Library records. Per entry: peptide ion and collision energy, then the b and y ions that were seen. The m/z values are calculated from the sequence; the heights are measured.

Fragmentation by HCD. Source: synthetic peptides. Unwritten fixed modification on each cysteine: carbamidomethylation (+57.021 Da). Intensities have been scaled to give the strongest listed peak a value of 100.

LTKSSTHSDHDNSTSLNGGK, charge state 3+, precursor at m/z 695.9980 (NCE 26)
970.441   13 [b19++],
936.428   73 [y18++],
877.437   9 [y9],
872.380   100 [y17++],
828.864   22 [y16++],
763.394   8 [y8],
734.824   11 [y14++],
705.816   7 [b13++],
666.295   8 [y13++],
662.300   7 [b12++],
605.278   19 [b11++],
565.265   27 [y11++],
261.156   7 [y3],
215.139   21 [b2]

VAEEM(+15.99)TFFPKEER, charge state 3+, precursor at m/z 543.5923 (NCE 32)
1200.572   4 [y9],
1053.536   27 [y8],
952.489   29 [y7],
805.420   55 [y6],
765.351   43 [y12++],
729.832   27 [y11++],
665.311   23 [y10++],
658.352   100 [y5],
600.790   21 [y9++],
561.299   8 [y4],
527.272   12 [y8++],
476.748   7 [y7++],
433.204   7 [y3],
403.214   11 [y6++],
329.680   11 [y5++],
304.162   26 [y2],
300.155   5 [b3],
175.119   13 [y1],
171.113   37 [b2]

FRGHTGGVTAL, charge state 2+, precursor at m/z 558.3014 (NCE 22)
984.501   3 [b10],
913.464   7 [b9],
812.426   26 [y9],
812.416   26 [b8],
713.348   2 [b7],
656.326   3 [b6],
618.346   3 [y7],
599.305   6 [b5],
517.298   2 [y6],
498.257   7 [b4],
492.754   100 [b10++],
484.767   1 [y10++],
457.236   60 [b9++],
406.717   18 [y9++],
406.712   18 [b8++],
403.255   1 [y4],
357.178   2 [b7++],
304.187   14 [y3],
203.139   8 [y2],
132.102   3 [y1]

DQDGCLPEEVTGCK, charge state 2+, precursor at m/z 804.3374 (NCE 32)
1364.582   11 [y12],
1249.555   10 [y11],
1192.534   5 [y10],
1143.462   1 [b10],
1044.394   1 [b9],
1032.503   19 [y9],
919.419   100 [y8],
822.366   4 [y7],
693.324   9 [y6],
689.256   3 [b6],
576.172   7 [b5],
564.281   12 [y5],
516.755   1 [y9++],
465.213   32 [y4],
460.213   3 [y8++],
416.141   8 [b4],
364.165   14 [y3],
359.120   11 [b3],
307.143   5 [y2],
244.093   27 [b2],
147.113   3 [y1]

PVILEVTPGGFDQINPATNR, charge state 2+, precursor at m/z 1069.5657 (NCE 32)
1828.919   5 [y17],
1715.835   8 [y16],
1586.792   16 [y15],
1487.724   30 [y14],
1386.676   100 [y13],
1289.623   13 [y12],
1232.602   3 [y11],
1175.580   3 [y10],
1028.512   4 [y9],
913.485   24 [y8],
785.426   4 [y7],
752.455   11 [b7],
744.365   2 [y14++],
693.842   9 [y13++],
672.342   15 [y6],
651.408   23 [b6],
558.299   29 [y5],
552.339   58 [b5],
461.247   2 [y4],
423.297   28 [b4],
390.210   6 [y3],
310.213   90 [b3],
289.162   4 [y2],
197.128   87 [b2],
175.119   5 [y1]

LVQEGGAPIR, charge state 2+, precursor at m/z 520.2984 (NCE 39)
926.505   6 [y9],
827.437   66 [y8],
699.378   71 [y7],
570.336   100 [y6],
513.314   18 [y5],
456.293   6 [y4],
385.256   59 [y3],
341.218   8 [b3],
288.203   10 [y2],
213.160   16 [b2],
175.119   68 [y1]

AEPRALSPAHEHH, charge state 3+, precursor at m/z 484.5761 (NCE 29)
1159.585   8 [b11],
1030.543   2 [b10],
893.484   20 [b9],
814.359   4 [y7],
727.327   18 [y6],
725.394   43 [b7],
690.842   4 [y12++],
648.826   39 [b12++],
638.362   12 [b6],
630.274   16 [y5],
626.321   100 [y11++],
580.296   27 [b11++],
577.794   1 [y10++],
559.237   31 [y4],
515.775   14 [b10++],
499.744   1 [y9++],
454.241   2 [b4],
447.246   1 [b9++],
422.178   18 [y3],
411.727   6 [b8++],
407.683   8 [y7++],
364.167   46 [y6++],
363.201   5 [b7++],
319.685   3 [b6++],
315.641   3 [y5++],
293.136   13 [y2],
280.122   29 [y4++],
201.087   29 [b2],
156.077   74 [y1]

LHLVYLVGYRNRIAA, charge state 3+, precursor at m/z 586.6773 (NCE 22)
822.970   2 [y14++],
754.441   100 [y13++],
697.899   25 [y12++],
648.365   14 [y11++],
626.366   2 [b5],
566.833   2 [y10++],
510.291   1 [y9++],
463.303   3 [b4],
364.234   11 [b3],
251.150   42 [b2],
161.092   2 [y2]

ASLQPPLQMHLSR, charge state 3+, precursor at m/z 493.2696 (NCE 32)
1078.583   2 [y9],
981.530   10 [y8],
884.477   4 [y7],
771.393   7 [y6],
643.334   6 [y5],
552.287   1 [b10++],
539.795   100 [y9++],
512.294   5 [y4],
497.272   1 [b5],
491.269   25 [y8++],
442.742   3 [y7++],
400.219   1 [b4],
386.200   1 [y6++],
375.235   2 [y3],
322.171   1 [y5++],
272.160   2 [b3],
262.151   2 [y2],
256.651   1 [y4++],
175.119   3 [y1],
159.076   3 [b2]